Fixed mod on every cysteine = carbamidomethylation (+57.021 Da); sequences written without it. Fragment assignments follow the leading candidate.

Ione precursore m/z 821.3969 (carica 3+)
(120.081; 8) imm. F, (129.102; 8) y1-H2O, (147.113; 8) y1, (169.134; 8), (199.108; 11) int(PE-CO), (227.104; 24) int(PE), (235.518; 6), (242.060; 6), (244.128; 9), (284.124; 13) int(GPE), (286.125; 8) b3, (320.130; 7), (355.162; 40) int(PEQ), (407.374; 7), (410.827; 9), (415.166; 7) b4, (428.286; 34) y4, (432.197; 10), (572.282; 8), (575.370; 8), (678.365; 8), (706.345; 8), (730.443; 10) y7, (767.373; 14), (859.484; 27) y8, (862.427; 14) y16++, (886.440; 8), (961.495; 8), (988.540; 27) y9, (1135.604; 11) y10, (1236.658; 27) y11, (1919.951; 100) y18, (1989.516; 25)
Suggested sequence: MGPEQPVGEATETFEESSKPAIK
Est. probability: 99%
Other candidates: none
Molecular formula: C106H168N26O39S
Calculated mass: 2461.1683 Da
Precursor error: +0.2 ppm
Matched intensity: 72%
Bonds covered: 11 of 22
Protein: DNA repair protein complementing XP-G cells homolog (LOC113493175, A0A7E5VET3)
Position in protein: 1004-1026
Taxon: Trichoplusia ni

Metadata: Species listed for the study: Spodoptera frugiperda and Trichoplusia ni. Sample details: strain: High Five; material: cells; extract: tryptic peptides, high pH reversed-phase prefractionated; method: MaxQuant Andromeda peak list, HCD FTMS. Digestion was done with trypsin. The software merged each recognised isotope cluster into one peak at charge 1.